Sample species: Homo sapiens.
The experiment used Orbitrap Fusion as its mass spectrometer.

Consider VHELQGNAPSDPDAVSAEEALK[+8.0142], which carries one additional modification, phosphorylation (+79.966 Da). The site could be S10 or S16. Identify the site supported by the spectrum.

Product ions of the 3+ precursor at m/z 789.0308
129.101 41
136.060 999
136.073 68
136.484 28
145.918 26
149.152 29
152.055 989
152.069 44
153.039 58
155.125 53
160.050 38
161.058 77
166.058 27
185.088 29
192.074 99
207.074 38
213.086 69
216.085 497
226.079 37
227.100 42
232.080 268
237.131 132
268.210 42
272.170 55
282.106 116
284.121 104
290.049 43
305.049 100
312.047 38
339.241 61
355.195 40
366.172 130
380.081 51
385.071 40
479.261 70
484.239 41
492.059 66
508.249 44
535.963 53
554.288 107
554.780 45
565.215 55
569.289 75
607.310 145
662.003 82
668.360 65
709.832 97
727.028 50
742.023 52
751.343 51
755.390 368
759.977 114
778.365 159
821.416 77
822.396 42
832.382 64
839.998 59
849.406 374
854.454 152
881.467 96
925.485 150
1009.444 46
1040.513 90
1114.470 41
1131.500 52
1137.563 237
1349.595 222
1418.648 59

A modification at S10 accounts for y7 at 755.390, y8 at 854.454 and y11 at 1137.563, whereas one at S16 does not. Site = S10; peptide = VHELQGNAPS[+79.9663]DPDAVSAEEALK[+8.0142].

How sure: very strong
Annotated peaks: y1 155.125, b2 237.131, y2 268.210, int(PDA) 284.121, y3 339.241, b3 366.172, int(PS[+79.9663]D) 380.081, b4 479.261, b10-H3PO4²⁺ 508.249, y11²⁺ 569.289, b5 607.310, y6 668.360, y14-H3PO4²⁺ 709.832, y7 755.390, b7 778.365, a8 821.416, b8-NH3 832.382, b8 849.406, y8 854.454, y9 925.485, y10 1040.513, y11 1137.563, y14-H3PO4 1418.648